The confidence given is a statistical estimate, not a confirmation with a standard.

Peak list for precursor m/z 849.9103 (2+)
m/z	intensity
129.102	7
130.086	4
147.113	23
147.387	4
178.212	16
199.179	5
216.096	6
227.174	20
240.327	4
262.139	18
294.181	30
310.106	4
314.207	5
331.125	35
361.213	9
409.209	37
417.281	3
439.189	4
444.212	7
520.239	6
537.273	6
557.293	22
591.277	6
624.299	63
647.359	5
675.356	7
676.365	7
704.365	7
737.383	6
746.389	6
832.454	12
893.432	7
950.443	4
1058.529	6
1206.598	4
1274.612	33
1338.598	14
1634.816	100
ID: RGTNVFAM[Oxidation]TQTDVDK, 90%
Modified residues: oxidation on M8 | Formula: C70H115N21O26S | Calculated mass: 1697.8043 Da | Precursor error: +1.0 ppm | Cleavages seen: 6 of 14 | Measured neutral mass: 1697.806 Da | Stretches of unproven order: R1-F6, T9-D12
Peak assignments: b12-CH4SO (1274.61), y1 (147.11), y2 (262.14), b12 (1338.60), y3 (361.21), b8 (893.43), y1-H2O (129.10), b6 (675.36), b7 (746.39), b10-CH4SO (1058.53), a6 (647.36), y11-CH4SO (1206.60), y1-NH3 (130.09)

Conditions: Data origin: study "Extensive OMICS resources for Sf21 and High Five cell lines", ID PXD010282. The study's record names Spodoptera frugiperda and Trichoplusia ni. Recorded for this sample: strain: High Five; material: cells; extract: tryptic peptides, high pH reversed-phase prefractionated; method: MaxQuant Andromeda peak list, HCD FTMS. enzyme=trypsin. Note that fragments of known charge are reported as if singly charged.